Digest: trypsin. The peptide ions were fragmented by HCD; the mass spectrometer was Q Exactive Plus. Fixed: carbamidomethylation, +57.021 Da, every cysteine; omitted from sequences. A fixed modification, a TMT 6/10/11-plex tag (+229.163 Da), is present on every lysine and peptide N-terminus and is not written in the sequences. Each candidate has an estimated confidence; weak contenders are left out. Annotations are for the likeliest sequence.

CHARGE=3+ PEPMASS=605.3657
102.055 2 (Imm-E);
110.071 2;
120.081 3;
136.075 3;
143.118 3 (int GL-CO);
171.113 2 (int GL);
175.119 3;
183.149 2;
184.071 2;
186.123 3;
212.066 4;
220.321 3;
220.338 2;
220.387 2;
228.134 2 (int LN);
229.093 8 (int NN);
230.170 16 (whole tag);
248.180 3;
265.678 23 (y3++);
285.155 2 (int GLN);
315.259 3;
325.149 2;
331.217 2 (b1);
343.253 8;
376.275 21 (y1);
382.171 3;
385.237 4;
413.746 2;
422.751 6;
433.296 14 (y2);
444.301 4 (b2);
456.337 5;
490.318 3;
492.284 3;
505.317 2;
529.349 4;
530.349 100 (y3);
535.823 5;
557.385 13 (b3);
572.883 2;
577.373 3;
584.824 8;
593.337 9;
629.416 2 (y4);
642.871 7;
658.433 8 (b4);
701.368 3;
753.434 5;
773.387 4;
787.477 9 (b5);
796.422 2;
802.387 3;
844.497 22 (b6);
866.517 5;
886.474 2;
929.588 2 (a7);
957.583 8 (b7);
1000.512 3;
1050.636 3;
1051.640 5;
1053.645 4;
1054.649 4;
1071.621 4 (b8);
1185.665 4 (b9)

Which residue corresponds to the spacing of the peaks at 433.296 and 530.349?
With a residue mass of 97.053, proline (P) matches the gap of 97.053.

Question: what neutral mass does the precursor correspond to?
The expression (m/z − 1.00728) × 3 evaluates to 1813.075 Da.

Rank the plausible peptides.
TLLTEGLNNVPGK (99%)

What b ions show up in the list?
b1, b2, b3, b4, b5, b6, b7, b8 and b9.